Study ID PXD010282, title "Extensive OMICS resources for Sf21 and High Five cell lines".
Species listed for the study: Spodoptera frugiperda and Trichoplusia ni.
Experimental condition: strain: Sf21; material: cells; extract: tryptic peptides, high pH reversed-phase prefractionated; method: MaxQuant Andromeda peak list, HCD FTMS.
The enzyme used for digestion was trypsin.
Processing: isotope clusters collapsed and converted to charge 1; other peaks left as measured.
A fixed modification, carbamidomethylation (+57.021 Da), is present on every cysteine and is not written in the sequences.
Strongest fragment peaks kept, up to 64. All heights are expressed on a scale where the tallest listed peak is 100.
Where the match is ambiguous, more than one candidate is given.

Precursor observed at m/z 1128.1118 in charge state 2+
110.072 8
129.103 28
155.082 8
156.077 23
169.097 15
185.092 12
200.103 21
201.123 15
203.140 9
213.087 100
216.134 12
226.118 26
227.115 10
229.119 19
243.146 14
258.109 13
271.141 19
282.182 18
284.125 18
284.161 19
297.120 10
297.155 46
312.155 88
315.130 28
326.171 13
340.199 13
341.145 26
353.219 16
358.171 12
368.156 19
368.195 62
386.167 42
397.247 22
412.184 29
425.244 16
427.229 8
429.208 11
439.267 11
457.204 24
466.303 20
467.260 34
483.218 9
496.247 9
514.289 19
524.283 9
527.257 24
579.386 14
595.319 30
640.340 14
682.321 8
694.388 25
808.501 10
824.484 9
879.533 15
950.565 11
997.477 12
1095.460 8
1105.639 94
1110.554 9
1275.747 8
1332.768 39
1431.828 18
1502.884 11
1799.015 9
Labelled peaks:
* 156.077 = y1
* 227.115 = y2
* 527.257 = y5
* 640.340 = y6
* 1105.639 = y11
* 1275.747 = y13
* 1332.768 = y14
* 1431.828 = y15
* 1502.884 = y16
* 1799.015 = y20
* 258.109 = b3
* 315.130 = b4
* 386.167 = b5
* 457.204 = b6
* 682.321 = b9
* 297.120 = b4-H2O
* 368.156 = b5-H2O
* 358.171 = a5
* 429.208 = a6
* 200.103 = int. AAG
* 226.118 = int. PAG
* 271.141 = int. QAA
* 282.182 = int. PAL
* 297.155 = int. GAAP
* 353.219 = int. PALA
* 368.195 = int. PAGAA
* 466.303 = int. PALAL
* 467.260 = int. PAGAAV
* 579.386 = int. PALALL
* 110.072 = immonium H
Matches:
1) DAAGAAPAGAAVGAVPALALLTQAAH [0.99]
Error: +0.9 ppm; Intensity explained: 51%; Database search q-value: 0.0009; Neutral mass: 2254.209 Da; Termini: one end was not made by the enzyme